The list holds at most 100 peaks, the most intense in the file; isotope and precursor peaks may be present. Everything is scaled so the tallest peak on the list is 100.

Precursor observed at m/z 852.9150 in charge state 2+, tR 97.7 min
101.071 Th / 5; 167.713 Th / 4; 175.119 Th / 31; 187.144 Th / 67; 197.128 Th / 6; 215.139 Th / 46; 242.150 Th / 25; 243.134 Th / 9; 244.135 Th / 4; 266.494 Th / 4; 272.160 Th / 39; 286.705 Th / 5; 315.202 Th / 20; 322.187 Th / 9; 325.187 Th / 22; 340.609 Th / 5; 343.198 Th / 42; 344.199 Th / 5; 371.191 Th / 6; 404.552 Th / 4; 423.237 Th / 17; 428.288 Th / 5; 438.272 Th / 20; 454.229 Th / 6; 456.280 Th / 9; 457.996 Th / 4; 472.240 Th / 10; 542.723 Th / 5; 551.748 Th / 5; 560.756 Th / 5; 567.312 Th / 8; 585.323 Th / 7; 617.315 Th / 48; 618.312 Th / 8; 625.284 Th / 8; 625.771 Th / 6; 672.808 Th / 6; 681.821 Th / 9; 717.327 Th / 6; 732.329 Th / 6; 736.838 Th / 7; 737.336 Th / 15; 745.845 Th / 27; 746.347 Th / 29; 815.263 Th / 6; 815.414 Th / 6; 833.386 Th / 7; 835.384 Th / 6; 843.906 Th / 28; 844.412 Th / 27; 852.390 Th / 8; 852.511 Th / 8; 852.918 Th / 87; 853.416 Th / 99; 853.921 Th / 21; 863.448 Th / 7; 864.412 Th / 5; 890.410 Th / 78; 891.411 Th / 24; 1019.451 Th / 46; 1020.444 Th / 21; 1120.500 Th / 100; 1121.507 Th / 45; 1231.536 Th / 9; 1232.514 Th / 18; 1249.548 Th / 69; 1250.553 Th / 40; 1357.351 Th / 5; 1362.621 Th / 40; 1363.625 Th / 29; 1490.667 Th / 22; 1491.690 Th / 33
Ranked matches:
  TLGALETEGTDGHTFR | 99%
Error: +2.3 ppm
Share of listed intensity explained: 74%
Bond coverage: 12 of 15
From protein: Nucleoside diphosphate phosphatase ENTPD5 (ENTPD5, O75356)
Residues: 254-269
Protein's organism: Homo sapiens
Measured neutral mass: 1703.815 Da
Peak annotations:
y1 175.119
a2 187.144
b2-H2O 197.128
b2 215.139
internal LGA 242.150
internal LE 243.134
b3 272.160
a4 315.202
y2 322.187
b4-H2O 325.187
b4 343.198
b4+i 344.199
internal GALE 371.191
y3 423.237
a5 428.288
b5-H2O 438.272
b5 456.280
y10-H2O^2 551.748
y10^2 560.756
b6-H2O 567.312
b6 585.323
y5 617.315
y5+i 618.312
y12-H2O^2 672.808
y12^2 681.821
y13^2 717.327
y14-H2O^2 736.838
y14-NH3^2 737.336
y14^2 745.845
y14^2+i 746.347
b8 815.414
y7 833.386
precursor-H2O^2 843.906
precursor-H2O^2+i 844.412
y8 890.410
y8+i 891.411
y9 1019.451
y10 1120.500
y10+i 1121.507
y11-H2O 1231.536
y11-NH3 1232.514
y11 1249.548
y11+i 1250.553
y12 1362.621
y12+i 1363.625

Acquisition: Organism of origin: Homo sapiens. Sample details: method: Q Exactive, LC-MS/MS. Fragmentation type: HCD.